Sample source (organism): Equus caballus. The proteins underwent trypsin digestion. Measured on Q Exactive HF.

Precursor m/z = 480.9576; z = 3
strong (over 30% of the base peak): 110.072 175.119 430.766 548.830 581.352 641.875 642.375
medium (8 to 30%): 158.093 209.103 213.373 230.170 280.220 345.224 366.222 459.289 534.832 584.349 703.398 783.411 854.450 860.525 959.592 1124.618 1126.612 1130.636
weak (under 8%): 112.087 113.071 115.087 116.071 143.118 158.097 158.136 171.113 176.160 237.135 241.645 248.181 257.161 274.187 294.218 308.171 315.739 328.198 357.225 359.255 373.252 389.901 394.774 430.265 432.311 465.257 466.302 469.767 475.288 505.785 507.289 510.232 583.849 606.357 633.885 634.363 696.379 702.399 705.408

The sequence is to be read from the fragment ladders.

Precursor at m/z 480.9576 and 3+, hence neutral mass 1439.851 Da.

Stepping through the y ions from the C-terminus, beginning from water plus a proton (19.018):
y1 175.119: +156.101 = R
y2 274.187: +99.068 = V
y3 345.224: +71.037 = A
y5 581.352: +236.128 = a gap that fits H + V (order open)
y6 696.379: +115.027 = D
y7 783.411: +87.032 = S
y8 854.450: +71.039 = A
Taking the last y ion from MH+ leaves 586.41 = K(+229.16) with the terminal +229.16

For the b series, read from the N-terminus and start from a proton (1.007):
b? 860.525: +859.518 = unidentified residues
b? 959.592: +99.067 = V

Given the precursor mass, the b ion at 959.592 and the y ion at 345.224 break bonds that are 137.05 apart: H

[TMT6plex]-K[TMT6plex]ASDVHAVR is the matched peptide, and its calculated mass is 1439.861 Da.

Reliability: near certain, 99%
Interpreted peaks:
immonium H 110.072
immonium R-NH3 112.087
int(AV-CO) 143.118
y1-NH3 158.093
int(AV) 171.113
y1 175.119
int(HA) 209.103
cleaved tag 230.170
int(VH) 237.135
y4(2+) 241.645
y2-NH3 257.161
y2 274.187
b1(2+) 294.218
int(VHA) 308.171
y3-NH3 328.198
y3 345.224
b3(2+) 373.252
b4(2+) 430.766
y4-NH3 465.257
precursor-NH3(3+) 475.288
b6(2+) 548.830
y5 581.352
b7(2+) 584.349
b8(2+) 633.885
y6 696.379
y7 783.411
y8 854.450
b4 860.525
b5 959.592